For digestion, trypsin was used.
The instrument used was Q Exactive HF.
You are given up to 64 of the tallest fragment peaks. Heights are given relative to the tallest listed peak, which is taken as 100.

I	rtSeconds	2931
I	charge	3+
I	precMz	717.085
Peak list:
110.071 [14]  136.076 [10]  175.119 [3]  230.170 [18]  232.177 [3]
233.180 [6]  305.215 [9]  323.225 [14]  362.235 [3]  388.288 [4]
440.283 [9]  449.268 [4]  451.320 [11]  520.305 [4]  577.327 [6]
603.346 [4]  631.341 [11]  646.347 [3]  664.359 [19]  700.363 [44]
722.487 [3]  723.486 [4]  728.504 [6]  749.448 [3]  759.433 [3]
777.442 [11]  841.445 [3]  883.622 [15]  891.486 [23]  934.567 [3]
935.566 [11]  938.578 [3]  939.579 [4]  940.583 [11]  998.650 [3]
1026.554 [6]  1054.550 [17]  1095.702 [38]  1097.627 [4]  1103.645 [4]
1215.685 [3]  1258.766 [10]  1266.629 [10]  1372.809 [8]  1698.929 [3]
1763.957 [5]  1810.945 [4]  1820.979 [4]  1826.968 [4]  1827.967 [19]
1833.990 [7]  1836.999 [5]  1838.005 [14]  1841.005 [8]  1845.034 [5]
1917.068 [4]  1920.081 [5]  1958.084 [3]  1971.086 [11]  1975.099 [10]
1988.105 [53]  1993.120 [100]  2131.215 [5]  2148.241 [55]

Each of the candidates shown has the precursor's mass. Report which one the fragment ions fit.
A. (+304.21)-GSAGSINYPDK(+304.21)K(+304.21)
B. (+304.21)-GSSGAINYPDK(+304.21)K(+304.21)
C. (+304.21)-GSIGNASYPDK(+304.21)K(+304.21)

Answer: A ((+304.21)-GSAGSINYPDK(+304.21)K(+304.21)).

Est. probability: 99%
Ion assignments: Imm-Y at 136.076; whole tag at 305.215; b1 at 362.235; b2 at 449.268; y1 at 451.320; b3 at 520.305; b4 at 577.327; b5-H2O at 646.347; b5 at 664.359; a6 at 749.448; b6-H2O at 759.433; b6 at 777.442; y2 at 883.622; b7 at 891.486; y3 at 998.650; a8 at 1026.554; b8 at 1054.550; y4 at 1095.702; y5 at 1258.766; b10 at 1266.629; y6 at 1372.809; b11 at 1698.929